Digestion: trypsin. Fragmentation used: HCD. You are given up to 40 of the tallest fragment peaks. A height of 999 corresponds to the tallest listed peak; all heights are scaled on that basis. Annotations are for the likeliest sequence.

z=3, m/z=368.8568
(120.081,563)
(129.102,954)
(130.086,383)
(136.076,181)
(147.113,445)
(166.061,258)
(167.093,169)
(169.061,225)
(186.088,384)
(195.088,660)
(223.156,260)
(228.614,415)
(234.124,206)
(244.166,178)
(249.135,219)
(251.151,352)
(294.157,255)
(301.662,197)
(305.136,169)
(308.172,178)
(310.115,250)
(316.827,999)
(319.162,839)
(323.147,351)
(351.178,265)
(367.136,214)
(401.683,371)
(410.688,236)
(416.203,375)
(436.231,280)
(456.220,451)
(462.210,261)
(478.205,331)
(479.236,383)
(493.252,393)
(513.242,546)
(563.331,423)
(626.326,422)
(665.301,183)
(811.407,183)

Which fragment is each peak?
147.113 is y(1), 319.162 is y(3), 456.220 is y(4), 228.614 is y(4)(2+), 513.242 is y(5), 626.326 is y(6), 811.407 is y(8), 316.827 is y(9)(3+), 294.157 is b(2), 351.178 is b(3), 479.236 is b(4), 130.086 is y(1)-17, 462.210 is b(4)-17, 129.102 is a(1), 167.093 is int(HG-28), 186.088 is int(GQ), 195.088 is int(HG), 308.172 is int(LGH), 310.115 is int(HGD), 323.147 is int(HGQ), 367.136 is int(GHGD), 436.231 is int(HGQL)

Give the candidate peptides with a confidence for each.
(+43.01)-LHGQLGHGDK
Confidence: confident
Alternative assignments: none found